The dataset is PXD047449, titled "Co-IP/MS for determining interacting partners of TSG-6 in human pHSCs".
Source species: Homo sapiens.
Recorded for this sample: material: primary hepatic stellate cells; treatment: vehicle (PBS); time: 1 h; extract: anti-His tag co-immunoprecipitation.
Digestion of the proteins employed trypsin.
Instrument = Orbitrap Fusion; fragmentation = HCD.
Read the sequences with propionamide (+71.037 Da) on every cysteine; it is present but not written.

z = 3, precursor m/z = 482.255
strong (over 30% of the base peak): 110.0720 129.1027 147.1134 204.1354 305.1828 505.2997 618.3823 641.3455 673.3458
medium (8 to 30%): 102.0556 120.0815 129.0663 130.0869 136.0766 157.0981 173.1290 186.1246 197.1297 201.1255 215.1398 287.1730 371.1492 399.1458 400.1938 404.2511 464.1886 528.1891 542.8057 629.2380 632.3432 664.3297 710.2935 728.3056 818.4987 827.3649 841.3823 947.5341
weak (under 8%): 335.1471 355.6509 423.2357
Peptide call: VGGM(ox)HETVLTVTGK [almost certain]
Modifications: oxidation on M4; Source protein: Supervillin (SVIL, O95425); Residues: 1281-1294; Organism: Homo sapiens; Neutral mass: 1443.743 Da; Order taken from the database: G3-M4
Assignments: 102.0556 [imm E] | 110.0720 [imm H] | 129.1027 [a2] | 130.0869 [y1-NH3] | 147.1134 [y1] | 157.0981 [b2] | 173.1290 [int. TV-CO] | 186.1246 [a3] | 197.1297 [int. LT-H2O] | 201.1255 [int. TV] | 204.1354 [y2] | 215.1398 [int. LT] | 287.1730 [y3-H2O] | 305.1828 [y3] | 355.6509 [b7-H2O++] | 399.1458 [int. GGM(ox)H] | 404.2511 [y4] | 505.2997 [y5] | 542.8057 [y10++] | 618.3823 [y6] | 641.3455 [y13-CH4SO++] | 673.3458 [y13++] | 710.2935 [b7-H2O] | 728.3056 [b7] | 818.4987 [y8] | 947.5341 [y9]